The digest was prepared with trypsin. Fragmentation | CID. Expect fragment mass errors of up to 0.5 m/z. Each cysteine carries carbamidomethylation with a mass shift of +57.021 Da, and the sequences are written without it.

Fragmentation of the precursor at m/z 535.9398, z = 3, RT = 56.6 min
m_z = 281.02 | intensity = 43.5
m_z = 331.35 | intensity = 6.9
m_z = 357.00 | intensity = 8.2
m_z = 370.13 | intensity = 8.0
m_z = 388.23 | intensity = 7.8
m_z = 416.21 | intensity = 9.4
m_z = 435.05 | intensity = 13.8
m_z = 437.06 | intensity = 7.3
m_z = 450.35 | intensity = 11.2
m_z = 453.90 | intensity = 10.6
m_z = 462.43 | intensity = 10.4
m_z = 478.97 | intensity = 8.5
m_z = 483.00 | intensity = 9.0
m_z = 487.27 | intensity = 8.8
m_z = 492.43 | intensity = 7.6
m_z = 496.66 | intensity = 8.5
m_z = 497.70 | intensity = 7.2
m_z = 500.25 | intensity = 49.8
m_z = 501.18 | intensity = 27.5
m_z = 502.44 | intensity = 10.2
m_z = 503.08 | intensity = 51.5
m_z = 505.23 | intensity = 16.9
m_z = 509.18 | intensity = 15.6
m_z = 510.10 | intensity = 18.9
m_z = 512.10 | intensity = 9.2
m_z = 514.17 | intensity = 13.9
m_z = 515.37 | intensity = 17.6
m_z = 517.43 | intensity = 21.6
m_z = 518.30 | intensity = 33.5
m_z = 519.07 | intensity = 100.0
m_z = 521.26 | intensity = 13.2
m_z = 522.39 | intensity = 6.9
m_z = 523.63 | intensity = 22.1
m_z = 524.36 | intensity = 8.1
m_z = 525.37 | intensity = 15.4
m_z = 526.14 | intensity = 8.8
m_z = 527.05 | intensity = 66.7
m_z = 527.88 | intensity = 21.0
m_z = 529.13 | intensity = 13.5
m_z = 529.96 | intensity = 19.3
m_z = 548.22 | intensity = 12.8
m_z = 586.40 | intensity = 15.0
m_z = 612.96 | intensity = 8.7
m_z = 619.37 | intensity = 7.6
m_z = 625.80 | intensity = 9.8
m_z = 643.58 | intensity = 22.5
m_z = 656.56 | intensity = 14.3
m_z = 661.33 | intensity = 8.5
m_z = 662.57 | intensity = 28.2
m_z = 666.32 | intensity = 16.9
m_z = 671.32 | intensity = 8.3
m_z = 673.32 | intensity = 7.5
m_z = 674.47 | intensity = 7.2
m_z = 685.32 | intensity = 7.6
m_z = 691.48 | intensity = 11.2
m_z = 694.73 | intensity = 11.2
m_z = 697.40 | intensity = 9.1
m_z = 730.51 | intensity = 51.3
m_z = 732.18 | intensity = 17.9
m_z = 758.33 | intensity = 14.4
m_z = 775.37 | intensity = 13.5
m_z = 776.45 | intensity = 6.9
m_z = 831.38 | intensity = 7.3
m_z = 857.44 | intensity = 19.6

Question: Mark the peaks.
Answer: y4 (435.05), y5 (548.22), y7 (775.37), y7++ (388.23), b8 (831.38), b8++ (416.21), b11++ (586.40), y6 or b6 (661.33), b12++ or y13++ (666.32), y7 isotope (776.45)

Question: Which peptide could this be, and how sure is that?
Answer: {"FQAQADAVNLICGAK": 0.99}